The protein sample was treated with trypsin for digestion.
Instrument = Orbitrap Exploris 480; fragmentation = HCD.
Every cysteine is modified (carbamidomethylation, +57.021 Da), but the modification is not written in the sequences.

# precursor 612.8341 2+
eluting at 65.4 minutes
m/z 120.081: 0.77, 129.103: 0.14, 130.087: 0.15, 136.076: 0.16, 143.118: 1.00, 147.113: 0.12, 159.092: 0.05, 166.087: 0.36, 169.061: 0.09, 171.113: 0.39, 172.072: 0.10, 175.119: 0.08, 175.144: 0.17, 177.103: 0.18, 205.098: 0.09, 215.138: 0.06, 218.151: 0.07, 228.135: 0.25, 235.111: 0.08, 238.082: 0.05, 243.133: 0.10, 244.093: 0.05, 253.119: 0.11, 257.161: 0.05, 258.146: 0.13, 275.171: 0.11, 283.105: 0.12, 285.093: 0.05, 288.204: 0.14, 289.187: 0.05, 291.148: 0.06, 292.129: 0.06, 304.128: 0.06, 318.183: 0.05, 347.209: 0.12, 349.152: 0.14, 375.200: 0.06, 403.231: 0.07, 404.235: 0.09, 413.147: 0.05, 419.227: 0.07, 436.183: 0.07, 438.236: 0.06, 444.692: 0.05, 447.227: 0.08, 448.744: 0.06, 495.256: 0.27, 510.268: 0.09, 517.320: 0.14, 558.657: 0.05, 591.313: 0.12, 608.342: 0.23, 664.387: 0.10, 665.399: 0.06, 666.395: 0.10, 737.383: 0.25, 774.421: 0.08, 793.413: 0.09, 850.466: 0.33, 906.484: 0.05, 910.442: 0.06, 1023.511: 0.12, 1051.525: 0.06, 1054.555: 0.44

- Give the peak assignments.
  147.113 is y1 | 275.171 is y2 | 438.236 is y3 | 495.256 is y4 | 608.342 is y5 | 737.383 is y6 | 850.466 is y7 | 1054.555 is y9 | 171.113 is b2 | 228.135 is b3 | 375.200 is b4 | 129.103 is y1-H2O | 130.087 is y1-NH3 | 257.161 is y2-H2O | 258.146 is y2-NH3 | 591.313 is y5-NH3 | 143.118 is a2 | 347.209 is a4 | 177.103 is internal GF-CO | 205.098 is internal GF | 215.138 is internal LE-CO | 243.133 is internal LE | 292.129 is internal YQ | 318.183 is internal GFL | 349.152 is internal GYQ | 447.227 is internal GFLE | 120.081 is F immonium | 136.076 is Y immonium

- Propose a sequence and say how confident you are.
  AVGFLEIGYQK
Confidence: secure, 99%
Alternative assignments: -

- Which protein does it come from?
  Alpha-2-macroglobulin-like protein 1 (A2ML1, A8K2U0), residues 1002 to 1012.

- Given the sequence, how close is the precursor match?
  From the calculated m/z, 612.8348, an error of -1.1 ppm follows.

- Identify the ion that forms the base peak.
  The ion observed at m/z 143.118 is a2. It represents the first 2 residues (AV), charge 1+, minus CO.

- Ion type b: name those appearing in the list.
  b2, b3 and b4.